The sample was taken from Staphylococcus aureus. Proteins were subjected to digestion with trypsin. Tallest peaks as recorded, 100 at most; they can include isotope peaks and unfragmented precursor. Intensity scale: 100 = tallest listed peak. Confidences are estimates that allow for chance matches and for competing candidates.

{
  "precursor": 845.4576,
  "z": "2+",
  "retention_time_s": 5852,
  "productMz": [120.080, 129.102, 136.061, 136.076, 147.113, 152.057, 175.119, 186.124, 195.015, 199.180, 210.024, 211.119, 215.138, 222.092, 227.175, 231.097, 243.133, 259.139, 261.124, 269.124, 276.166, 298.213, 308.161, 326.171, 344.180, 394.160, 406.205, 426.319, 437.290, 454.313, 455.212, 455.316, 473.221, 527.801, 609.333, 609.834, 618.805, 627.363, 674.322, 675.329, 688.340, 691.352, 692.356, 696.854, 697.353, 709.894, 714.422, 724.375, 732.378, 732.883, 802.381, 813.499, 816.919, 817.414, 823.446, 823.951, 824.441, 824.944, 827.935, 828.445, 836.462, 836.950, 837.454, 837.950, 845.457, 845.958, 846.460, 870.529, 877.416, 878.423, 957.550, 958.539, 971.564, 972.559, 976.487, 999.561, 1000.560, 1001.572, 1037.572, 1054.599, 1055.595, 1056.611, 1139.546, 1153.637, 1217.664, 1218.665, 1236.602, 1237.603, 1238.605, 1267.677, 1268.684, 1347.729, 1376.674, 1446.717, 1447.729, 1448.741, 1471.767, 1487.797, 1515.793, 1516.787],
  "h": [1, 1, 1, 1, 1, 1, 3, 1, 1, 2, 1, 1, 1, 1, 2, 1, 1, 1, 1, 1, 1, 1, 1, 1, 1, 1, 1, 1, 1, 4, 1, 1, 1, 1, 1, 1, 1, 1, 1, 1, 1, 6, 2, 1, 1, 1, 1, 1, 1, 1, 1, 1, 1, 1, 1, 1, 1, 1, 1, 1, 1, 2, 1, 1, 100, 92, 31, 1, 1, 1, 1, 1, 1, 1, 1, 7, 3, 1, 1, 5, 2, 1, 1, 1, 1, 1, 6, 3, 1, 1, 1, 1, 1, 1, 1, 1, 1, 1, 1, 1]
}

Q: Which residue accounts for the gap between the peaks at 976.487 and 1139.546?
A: The separation is 163.059, consistent with tyrosine (Y) at residue mass 163.063.

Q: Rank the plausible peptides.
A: IIARPYVGEPGNFTR (0.99)

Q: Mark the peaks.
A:
- 845.457: prec++
- 845.958: prec++ iso1
- 846.460: prec++ iso2
- 999.561: b9
- 691.352: y6
- 1236.602: y11
- 454.313: b4
- 1000.560: b9 iso1
- 1237.603: y11 iso1
- 175.119: y1
- 836.950: prec-NH3++
- 692.356: y6 iso1
- 199.180: a2
- 227.175: b2
- 877.416: y8
- 837.454: prec-NH3++ iso1
- 674.322: y6-NH3
- 971.564: a9
- 1447.729: y13-NH3 iso1
- 1515.793: b14
- 455.316: b4 iso1
- 618.805: y11++
- 837.950: prec-NH3++ iso2
- 437.290: b4-NH3
- 1516.787: b14 iso1
- 976.487: y9
- 120.080: imm(F)
- 1267.677: b12
- 259.139: y2-NH3
- 1238.605: y11 iso2
- 688.340: y12-NH3++
- 813.499: b7
- 732.378: y13++
- 675.329: y6-NH3 iso1
- 696.854: y12++
- 1448.741: y13-NH3 iso2
- 1268.684: b12 iso1
- 1446.717: y13-NH3
- 298.213: b3
- 1139.546: y10
- 1153.637: b11
- 426.319: a4
- 1001.572: b9 iso2
- 878.423: y8 iso1
- 261.124: PY internal
- 802.381: y7-H2O
- 972.559: a9 iso1
- 1487.797: a14
- 697.353: y12++ iso1
- 269.124: PGN internal
- 406.205: y3-NH3
- 732.883: y13++ iso1
- 276.166: y2
- 136.076: imm(Y)

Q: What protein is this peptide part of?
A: Phosphopentomutase (deoB, P63925), residues 194 to 208.